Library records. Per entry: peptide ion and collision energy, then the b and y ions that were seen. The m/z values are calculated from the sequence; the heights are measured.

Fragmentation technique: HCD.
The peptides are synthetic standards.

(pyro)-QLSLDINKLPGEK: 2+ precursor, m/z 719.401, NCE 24
1291.689: 5 (b12)
1013.563: 9 (y9)
1008.572: 26 (b9)
898.536: 10 (y8)
895.488: 2 (b8)
785.452: 19 (y7)
671.409: 7 (y6)
653.350: 10 (b6)
607.343: 15 (y11^2+)
563.827: 8 (y10^2+)
543.314: 15 (y5)
540.266: 32 (b5)
507.285: 10 (y9^2+)
449.771: 10 (y8^2+)
430.230: 100 (y4)
425.239: 8 (b4)
333.177: 6 (y3)
312.155: 6 (b3)
276.155: 3 (y2)
147.113: 13 (y1)

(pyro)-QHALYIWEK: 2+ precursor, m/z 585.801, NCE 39
922.503: 4 (y7)
851.466: 6 (y6)
738.382: 8 (y5)
709.367: 3 (b6)
596.283: 28 (b5)
575.319: 9 (y4)
462.235: 31 (y3)
433.219: 60 (b4)
320.135: 85 (b3)
276.155: 17 (y2)
249.098: 100 (b2)
147.113: 25 (y1)

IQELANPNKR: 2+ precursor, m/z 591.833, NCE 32
1069.575: 7 (y9)
941.516: 100 (y8)
812.474: 42 (y7)
699.390: 49 (y6)
628.353: 31 (y5)
555.314: 2 (b5)
535.291: 27 (y9^2+)
514.310: 32 (y4)
484.277: 5 (b4)
471.262: 11 (y8^2+)
417.257: 1 (y3)
406.741: 5 (y7^2+)
371.193: 35 (b3)
350.198: 1 (y6^2+)
314.680: 1 (y5^2+)
303.214: 2 (y2)
242.150: 46 (b2)
175.119: 11 (y1)

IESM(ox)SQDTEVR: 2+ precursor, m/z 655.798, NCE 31
1197.505: 18 (y10)
1068.463: 81 (y9)
981.431: 13 (y8)
834.395: 100 (y7)
747.363: 28 (y6)
619.305: 45 (y5)
599.256: 3 (y10^2+)
534.735: 26 (y9^2+)
504.278: 31 (y4)
491.219: 9 (y8^2+)
477.201: 4 (b4)
403.230: 10 (y3)
330.166: 13 (b3)
274.187: 25 (y2)
243.134: 63 (b2)
175.119: 23 (y1)

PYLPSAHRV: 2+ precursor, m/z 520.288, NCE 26
942.516: 7 (y8)
779.452: 24 (y7)
666.368: 100 (y6)
569.315: 3 (y5)
471.761: 2 (y8^2+)
471.260: 2 (b4)
461.748: 1 (b8^2+)
411.246: 2 (y3)
390.230: 11 (y7^2+)
374.207: 28 (b3)
333.688: 7 (y6^2+)
261.123: 58 (b2)

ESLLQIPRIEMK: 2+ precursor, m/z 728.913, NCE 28
1310.714: 10 (b11)
1240.745: 4 (y10)
1179.673: 26 (b10)
1127.661: 22 (y9)
1050.631: 4 (b9)
1014.576: 56 (y8)
937.547: 2 (b8)
886.518: 45 (y7)
773.434: 100 (y6)
684.393: 10 (b6)
676.381: 4 (y5)
664.392: 16 (y11^2+)
655.860: 2 (b11^2+)
620.876: 19 (y10^2+)
590.340: 3 (b10^2+)
571.309: 17 (b5)
564.334: 20 (y9^2+)
507.792: 7 (y8^2+)
443.250: 16 (b4)
407.196: 2 (y3)
330.166: 38 (b3)
278.153: 36 (y2)
217.082: 10 (b2)
147.113: 14 (y1)

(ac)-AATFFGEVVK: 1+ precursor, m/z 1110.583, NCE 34
997.535: 8 (y9)
964.477: 4 (b9)
926.498: 7 (y8)
865.409: 23 (b8)
825.451: 11 (y7)
766.341: 47 (b7)
678.382: 25 (y6)
637.298: 51 (b6)
580.277: 70 (b5)
531.314: 34 (y5)
474.292: 8 (y4)
433.208: 100 (b4)
345.250: 27 (y3)
286.140: 40 (b3)
246.181: 11 (y2)
185.092: 4 (b2)
147.113: 6 (y1)

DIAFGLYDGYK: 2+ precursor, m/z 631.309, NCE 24
1033.499: 100 (y9)
962.462: 71 (y8)
815.393: 89 (y7)
758.372: 11 (y6)
645.288: 20 (y5)
617.329: 3 (b6)
517.253: 8 (y9^2+)
504.245: 4 (b5)
482.225: 6 (y4)
481.735: 10 (y8^2+)
447.224: 6 (b4)
367.198: 7 (y3)
310.176: 1 (y2)
300.155: 62 (b3)
229.118: 78 (b2)
147.113: 3 (y1)

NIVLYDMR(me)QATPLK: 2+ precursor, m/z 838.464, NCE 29
1448.793: 12 (y12)
1349.725: 38 (y11)
1319.678: 100 (b11)
1236.641: 36 (y10)
1218.630: 10 (b10)
1073.577: 10 (y9)
958.550: 27 (y8)
724.900: 34 (y12^2+)
458.297: 11 (y4)
440.287: 12 (b4)
357.250: 79 (y3)
327.203: 43 (b3)
228.134: 49 (b2)
147.113: 11 (y1)